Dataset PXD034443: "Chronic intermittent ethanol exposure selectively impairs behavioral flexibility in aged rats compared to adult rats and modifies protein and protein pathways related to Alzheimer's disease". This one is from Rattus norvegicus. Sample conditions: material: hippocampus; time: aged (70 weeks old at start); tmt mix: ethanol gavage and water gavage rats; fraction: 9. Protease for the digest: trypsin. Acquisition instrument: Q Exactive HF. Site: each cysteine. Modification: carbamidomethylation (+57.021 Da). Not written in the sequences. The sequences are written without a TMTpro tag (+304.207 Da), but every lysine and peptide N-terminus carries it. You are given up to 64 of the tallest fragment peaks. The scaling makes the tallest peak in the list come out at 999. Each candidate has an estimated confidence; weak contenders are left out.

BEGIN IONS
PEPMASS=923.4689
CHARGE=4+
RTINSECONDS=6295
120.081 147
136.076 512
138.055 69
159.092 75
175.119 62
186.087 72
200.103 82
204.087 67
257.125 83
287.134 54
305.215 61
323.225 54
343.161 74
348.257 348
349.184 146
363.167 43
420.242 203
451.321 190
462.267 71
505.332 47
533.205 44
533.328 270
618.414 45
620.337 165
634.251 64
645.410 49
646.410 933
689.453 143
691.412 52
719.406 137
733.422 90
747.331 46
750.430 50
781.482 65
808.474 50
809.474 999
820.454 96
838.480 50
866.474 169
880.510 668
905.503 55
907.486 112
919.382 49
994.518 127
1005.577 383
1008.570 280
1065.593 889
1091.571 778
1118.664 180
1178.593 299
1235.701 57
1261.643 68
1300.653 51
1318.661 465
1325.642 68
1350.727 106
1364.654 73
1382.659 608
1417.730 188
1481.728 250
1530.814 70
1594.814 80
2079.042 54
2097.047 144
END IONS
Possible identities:
* DLLYAQGLGDITDMTNALVGM(+15.99)SPSSSLSALSSR: 0.99
Molecular formula: C150[13C]7H261N39[15N]2O56S2
Calculated mass: 3689.8453 Da
Mass error: +0.3 ppm
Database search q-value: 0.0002
Organism: Rattus norvegicus
Peak identities: 175.12: y1; 349.18: y3; 462.27: y4; 620.34: y6; 733.42: y7; 820.45: y8; 907.49: y9; 994.52: y10; 1091.57: y11; 1178.59: y12; 1325.64: y13; 1382.66: y14; 1481.73: y15; 1594.81: y16; 420.24: b1; 533.33: b2; 646.41: b3; 809.47: b4; 880.51: b5; 1008.57: b6; 1065.59: b7; 1235.70: b9; 1350.73: b10; 2097.05: b17; 1261.64: y13-64; 1318.66: y14-64; 1364.65: y14-18; 1417.73: y15-64; 1530.81: y16-64; 2079.04: b17-18; 505.33: a2; 618.41: a3; 781.48: a4; 186.09: int QG; 200.10: int AQ; 257.13: int AQG; 287.13: int TNA; 343.16: int GLGD; 363.17: int YAQ; 136.08: immonium Y; 305.22: tag ion